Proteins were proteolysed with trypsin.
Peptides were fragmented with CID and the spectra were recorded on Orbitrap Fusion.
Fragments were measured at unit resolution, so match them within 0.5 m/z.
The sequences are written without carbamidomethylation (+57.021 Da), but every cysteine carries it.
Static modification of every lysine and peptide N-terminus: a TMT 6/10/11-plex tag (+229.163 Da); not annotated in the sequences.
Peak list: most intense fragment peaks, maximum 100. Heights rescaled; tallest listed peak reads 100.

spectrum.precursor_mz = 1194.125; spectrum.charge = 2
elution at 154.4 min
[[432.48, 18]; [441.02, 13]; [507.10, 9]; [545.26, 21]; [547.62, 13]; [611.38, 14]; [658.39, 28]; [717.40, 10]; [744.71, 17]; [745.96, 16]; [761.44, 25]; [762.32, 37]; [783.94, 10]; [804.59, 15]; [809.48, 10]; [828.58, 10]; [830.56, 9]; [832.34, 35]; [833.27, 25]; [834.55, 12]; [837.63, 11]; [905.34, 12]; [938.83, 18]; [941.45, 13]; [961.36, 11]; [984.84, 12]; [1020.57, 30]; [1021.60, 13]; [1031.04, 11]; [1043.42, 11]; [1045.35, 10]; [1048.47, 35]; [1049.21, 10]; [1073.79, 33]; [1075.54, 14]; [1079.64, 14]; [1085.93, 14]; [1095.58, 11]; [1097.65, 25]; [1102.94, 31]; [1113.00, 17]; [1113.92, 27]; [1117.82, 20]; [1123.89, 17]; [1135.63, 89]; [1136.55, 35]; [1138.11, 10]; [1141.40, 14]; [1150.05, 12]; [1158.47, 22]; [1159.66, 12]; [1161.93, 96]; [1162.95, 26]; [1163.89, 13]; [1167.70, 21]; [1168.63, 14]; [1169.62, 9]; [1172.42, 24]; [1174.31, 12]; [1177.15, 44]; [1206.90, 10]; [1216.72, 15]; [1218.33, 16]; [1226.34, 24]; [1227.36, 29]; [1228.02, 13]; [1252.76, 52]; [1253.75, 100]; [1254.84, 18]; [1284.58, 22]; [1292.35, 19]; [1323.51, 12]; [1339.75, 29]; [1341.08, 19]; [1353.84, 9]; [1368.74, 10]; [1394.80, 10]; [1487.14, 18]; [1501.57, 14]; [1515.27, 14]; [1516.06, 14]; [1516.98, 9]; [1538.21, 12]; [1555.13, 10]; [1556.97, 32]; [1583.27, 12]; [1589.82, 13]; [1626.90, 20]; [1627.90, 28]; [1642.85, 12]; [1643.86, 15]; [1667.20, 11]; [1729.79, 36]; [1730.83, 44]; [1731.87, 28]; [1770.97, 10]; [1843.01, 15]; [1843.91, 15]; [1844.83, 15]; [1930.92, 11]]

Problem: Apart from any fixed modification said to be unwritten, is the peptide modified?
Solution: No, none.

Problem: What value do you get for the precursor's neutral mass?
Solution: That works out to 2386.235 Da: (m/z − 1.00728) × 2.

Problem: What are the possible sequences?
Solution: TTLLSQFDGFSEAPFTLQR
Confidence: 99%

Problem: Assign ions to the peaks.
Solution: 545.26 b3 | 658.39 b4 | 717.40 a5 | 761.44 y6 | 832.34 y7 | 961.36 y8 | 1020.57 b7 | 1021.60 b7 isotope | 1048.47 y9 | 1135.63 b8 | 1136.55 b8 isotope | 1252.76 y11 | 1339.75 b10 | 1626.90 b13 | 1642.85 y14 | 1643.86 y14 isotope | 1729.79 y15 | 1730.83 y15 isotope

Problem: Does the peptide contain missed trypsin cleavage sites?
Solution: Missed cleavages: none.

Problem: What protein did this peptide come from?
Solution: Serine/threonine-protein phosphatase 4 regulatory subunit 2 (PAPYR_7471, A0ABQ8UD30), residues 802 to 820.

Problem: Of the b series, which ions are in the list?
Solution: b3, b4, b7, b8, b10 and b13.

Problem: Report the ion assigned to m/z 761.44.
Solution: m/z 761.44 is labelled y6, which refers to the last 6 residues (PFTLQR), charge 1+.